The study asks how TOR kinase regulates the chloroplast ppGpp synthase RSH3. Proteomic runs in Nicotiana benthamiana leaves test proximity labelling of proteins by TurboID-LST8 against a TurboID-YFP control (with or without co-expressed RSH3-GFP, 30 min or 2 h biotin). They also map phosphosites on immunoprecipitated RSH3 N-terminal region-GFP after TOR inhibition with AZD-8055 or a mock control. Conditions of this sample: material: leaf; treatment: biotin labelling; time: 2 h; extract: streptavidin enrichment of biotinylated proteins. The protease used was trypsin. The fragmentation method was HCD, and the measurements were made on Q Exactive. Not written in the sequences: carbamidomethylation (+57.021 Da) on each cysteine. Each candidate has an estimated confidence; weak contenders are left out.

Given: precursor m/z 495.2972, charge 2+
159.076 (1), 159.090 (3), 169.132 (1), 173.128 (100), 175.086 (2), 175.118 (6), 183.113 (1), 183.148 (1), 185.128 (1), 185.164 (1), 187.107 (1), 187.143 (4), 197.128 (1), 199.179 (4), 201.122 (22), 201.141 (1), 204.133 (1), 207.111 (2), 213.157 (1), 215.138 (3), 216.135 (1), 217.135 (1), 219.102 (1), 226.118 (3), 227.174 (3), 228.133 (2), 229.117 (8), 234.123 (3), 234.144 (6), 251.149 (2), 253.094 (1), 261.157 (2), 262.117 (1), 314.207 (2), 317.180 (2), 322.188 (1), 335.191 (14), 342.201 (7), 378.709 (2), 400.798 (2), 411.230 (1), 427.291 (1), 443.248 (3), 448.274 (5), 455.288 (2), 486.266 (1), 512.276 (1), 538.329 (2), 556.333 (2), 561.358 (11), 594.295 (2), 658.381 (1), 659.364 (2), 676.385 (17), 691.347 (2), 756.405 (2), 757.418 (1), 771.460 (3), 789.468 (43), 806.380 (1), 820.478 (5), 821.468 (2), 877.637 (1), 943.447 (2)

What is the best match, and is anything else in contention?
{"SILDLLTSK": "near certain, 99%"}

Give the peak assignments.
173.128	a2
183.113	b2-18
187.143	int(LT-28)
197.128	int(LT-18)
199.179	int(IL-28)
201.122	b2
215.138	int(LT)
216.135	y2-18
227.174	int(IL)
229.117	int(LD)
234.144	y2
314.207	b3
317.180	y3-18
335.191	y3
342.201	int(ILD)
443.248	int(DLLT)
448.274	y4
561.358	y5
659.364	y6-17
676.385	y6
771.460	y7-18
789.468	y7